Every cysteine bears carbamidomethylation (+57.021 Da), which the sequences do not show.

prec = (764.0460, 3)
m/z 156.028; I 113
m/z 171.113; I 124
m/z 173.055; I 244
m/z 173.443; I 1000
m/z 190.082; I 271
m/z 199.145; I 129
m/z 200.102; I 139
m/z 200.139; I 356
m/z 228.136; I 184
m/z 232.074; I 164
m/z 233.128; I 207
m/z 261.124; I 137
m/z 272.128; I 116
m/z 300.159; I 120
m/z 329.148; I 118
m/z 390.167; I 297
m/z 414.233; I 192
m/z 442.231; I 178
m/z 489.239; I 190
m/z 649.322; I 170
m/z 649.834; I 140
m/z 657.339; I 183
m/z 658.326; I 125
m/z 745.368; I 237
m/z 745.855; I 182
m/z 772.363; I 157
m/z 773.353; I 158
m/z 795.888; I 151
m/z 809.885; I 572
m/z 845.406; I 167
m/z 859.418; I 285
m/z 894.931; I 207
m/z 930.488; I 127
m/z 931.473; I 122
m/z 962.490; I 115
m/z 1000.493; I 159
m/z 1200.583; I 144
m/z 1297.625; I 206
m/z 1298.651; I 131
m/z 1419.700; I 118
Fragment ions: 190.082 = y2+ +NG | 272.128 = b3+ +VGD | 329.148 = b4+ +G | 442.231 = b5+ +I | 414.233 = b8++ +EKK | 1200.583 = b11+ +EED | 745.368 = b14++ +FAA | 809.885 = b15++ +E | 859.418 = b16++ +V | 894.931 = b17++ +A | 173.055 = y2-NH3+ | 300.159 = int(GIE)
Best candidate: VGDGIEKKEEDFAAEVAAQING
Confidence: strong, 90%
Modifications: none | Elemental formula: C98H156N26O37 | Bonds covered: 10 of 21 | Organism: Fusobacterium nucleatum | Precursor neutral mass: 2289.116 Da

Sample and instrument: Sample from Fusobacterium nucleatum subsp. nucleatum ATCC 23726. Recorded for this sample: strain: ATCC 23726. For digestion, trypsin was used. MS/MS on Orbitrap Fusion, fragmentation by HCD.